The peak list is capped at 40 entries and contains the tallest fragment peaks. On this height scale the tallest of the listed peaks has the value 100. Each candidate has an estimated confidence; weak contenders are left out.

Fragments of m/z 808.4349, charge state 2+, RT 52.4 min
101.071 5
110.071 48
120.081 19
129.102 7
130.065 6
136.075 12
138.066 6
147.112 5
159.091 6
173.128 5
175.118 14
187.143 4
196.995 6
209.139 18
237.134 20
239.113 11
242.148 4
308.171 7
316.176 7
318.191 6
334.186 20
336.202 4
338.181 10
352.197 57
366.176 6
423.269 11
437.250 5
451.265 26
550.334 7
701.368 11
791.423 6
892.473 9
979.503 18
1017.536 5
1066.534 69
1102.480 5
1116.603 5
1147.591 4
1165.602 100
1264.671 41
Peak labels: 110.071: Imm-H | 175.118: y1 | 187.143: a2 | 209.139: int HV-28 | 237.134: int HV | 239.113: int TH | 242.148: int AGL | 334.186: b3-18 | 336.202: int HVV | 338.181: int THV | 352.197: b3 | 423.269: a4 | 437.250: int THVV | 451.265: b4 | 550.334: b5 | 701.368: y13^2 | 791.423: y7 | 892.473: y8 | 979.503: y9 | 1066.534: y10 | 1147.591: y11-18 | 1165.602: y11 | 1264.671: y12
Top hit: ITHVVSSTMMAGLLR - 0.99
PTMs: none
Chemical formula: C69H122N20O20S2
Measured neutral mass: 1614.855 Da
Residues the ladder does not order: I1-T2, M9-L14

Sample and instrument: The sample derives from Homo sapiens. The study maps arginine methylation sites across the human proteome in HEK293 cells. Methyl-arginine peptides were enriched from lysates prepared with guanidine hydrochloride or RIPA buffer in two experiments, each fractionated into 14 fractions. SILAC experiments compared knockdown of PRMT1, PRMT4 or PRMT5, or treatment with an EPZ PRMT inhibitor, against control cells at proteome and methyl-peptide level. Conditions of this sample: strain: HEK293; material: cells; extract: total proteome; method: SILAC labelling; fraction: 14. Peptides were generated by digestion with trypsin. Ions fragmented via HCD.